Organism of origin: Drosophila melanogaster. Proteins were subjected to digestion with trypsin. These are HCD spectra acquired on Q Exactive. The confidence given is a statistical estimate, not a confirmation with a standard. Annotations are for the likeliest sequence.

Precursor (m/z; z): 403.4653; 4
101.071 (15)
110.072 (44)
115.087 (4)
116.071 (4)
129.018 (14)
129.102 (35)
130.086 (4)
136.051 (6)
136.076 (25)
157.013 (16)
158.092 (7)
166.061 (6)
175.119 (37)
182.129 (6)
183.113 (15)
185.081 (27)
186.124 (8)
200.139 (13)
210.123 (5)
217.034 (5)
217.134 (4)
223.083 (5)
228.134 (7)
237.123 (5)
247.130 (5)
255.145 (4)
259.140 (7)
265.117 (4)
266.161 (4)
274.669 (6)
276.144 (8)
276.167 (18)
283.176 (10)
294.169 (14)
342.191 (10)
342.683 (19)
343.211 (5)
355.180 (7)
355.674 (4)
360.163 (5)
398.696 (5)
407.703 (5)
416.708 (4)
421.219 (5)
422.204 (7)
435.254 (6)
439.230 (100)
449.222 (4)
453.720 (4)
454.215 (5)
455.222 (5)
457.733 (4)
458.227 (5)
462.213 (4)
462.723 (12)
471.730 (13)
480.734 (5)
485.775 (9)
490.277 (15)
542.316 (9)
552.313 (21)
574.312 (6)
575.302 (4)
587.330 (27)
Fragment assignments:
| m/z | ion |
|---|---|
| 101.07 | a1 |
| 110.07 | immonium H |
| 136.08 | immonium Y |
| 158.09 | y1-NH3 |
| 175.12 | y1 |
| 200.14 | a2 |
| 210.12 | b2-H2O |
| 228.13 | b2 |
| 237.12 | int. YT-CO |
| 259.14 | y2-NH3 |
| 265.12 | int. YT |
| 276.17 | y2 |
| 407.70 | b7-H2O++ |
| 416.71 | b7++ |
| 421.22 | y3-H2O |
| 422.20 | y3-NH3 |
| 439.23 | y3 |
| 471.73 | b8-H2O++ |
| 480.73 | b8++ |
| 552.31 | y4 |
| 574.31 | b5-H2O |
Top candidate: QVVQHH[+15.9949]SQVIYTR (confidence 55%) or QVVQH[+15.9949]HSQVIYTR (confidence 20%)
Precursor neutral mass: 1609.832 Da